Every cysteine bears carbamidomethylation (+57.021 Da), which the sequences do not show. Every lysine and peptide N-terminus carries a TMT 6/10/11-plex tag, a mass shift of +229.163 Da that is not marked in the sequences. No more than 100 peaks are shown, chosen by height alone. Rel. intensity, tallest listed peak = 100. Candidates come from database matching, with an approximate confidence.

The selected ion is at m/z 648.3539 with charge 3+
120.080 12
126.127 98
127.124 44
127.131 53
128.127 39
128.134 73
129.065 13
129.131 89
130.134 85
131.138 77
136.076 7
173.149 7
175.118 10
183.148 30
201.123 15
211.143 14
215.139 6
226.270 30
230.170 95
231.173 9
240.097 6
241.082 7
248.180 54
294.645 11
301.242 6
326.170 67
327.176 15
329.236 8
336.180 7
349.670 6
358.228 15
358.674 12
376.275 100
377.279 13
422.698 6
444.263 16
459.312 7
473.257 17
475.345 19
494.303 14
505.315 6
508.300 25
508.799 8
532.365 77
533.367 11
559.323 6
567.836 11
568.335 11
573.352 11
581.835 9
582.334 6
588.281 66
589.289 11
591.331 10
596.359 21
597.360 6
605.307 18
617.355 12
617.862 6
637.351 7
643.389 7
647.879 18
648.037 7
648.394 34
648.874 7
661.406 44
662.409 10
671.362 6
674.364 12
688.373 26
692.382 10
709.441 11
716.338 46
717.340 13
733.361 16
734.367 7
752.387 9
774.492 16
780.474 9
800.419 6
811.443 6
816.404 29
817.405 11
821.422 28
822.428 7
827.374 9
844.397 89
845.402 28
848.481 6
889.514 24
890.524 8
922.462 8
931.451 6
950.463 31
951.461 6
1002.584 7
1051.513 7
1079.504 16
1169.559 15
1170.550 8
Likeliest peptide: QDDQQPLDLEGVK 99%
Intensity explained: 64%; Backbone bonds with an ion: 11 of 12; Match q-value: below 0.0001; Protein: Histone-lysine N-methyltransferase 2A (KMT2A, Q03164); Position in protein: 1700-1712
Peaks accounted for:
376.275  y1
126.127  reporter
230.170  tag ion
129.131  reporter
844.397  b5
130.134  reporter
532.365  y3
131.138  reporter
128.134  reporter
326.170  PLD internal
588.281  b3
127.131  reporter
716.338  b4
661.406  y4
127.124  reporter
128.127  reporter
816.404  a5
845.402  b5 M+1
889.514  y6
475.345  y2
473.257  b2
774.492  y5
358.228  b1
1169.559  b8
327.176  PLD internal M+1
717.340  b4 M+1
377.279  y1 M+1
817.405  a5 M+1
533.367  y3 M+1
589.289  b3 M+1
662.409  y4 M+1
827.374  b5-NH3
231.173  tag ion M+1
890.524  y6 M+1
643.389  y4-H2O

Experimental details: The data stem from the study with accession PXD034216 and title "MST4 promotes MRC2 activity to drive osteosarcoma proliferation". Derived from Homo sapiens. Peptides were generated by digestion with trypsin. MS instrument: Orbitrap Fusion | fragmentation: HCD.